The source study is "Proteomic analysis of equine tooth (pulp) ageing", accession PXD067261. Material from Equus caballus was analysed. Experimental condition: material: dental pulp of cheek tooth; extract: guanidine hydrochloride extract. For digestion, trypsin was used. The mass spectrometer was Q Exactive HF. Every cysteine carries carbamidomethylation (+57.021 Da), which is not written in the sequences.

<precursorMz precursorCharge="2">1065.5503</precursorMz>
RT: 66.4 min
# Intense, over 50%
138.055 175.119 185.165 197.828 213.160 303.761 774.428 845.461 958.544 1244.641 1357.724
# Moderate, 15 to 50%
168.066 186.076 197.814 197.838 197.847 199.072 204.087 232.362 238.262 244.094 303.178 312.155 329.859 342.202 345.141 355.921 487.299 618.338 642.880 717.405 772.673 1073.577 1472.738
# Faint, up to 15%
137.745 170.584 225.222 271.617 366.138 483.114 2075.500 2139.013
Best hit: VIESTQDLGNDLAGVMALQR (very strong)
Modified residues: none
Chemical formula: C89H152N26O32S
Precursor error: +3.5 ppm
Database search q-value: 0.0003
Source protein: Spectrin beta chain (SPTBN1, F6UM00)
Marked peaks:
175.119  y_1
185.165  a_2
213.160  b_2
244.094  internal-QD
303.178  y_2
342.202  b_3
345.141  internal-TQD
487.299  y_4
618.338  y_5
717.405  y_6
774.428  y_7
845.461  y_8
958.544  y_9
1073.577  y_10
1244.641  y_12
1357.724  y_13
1472.738  y_14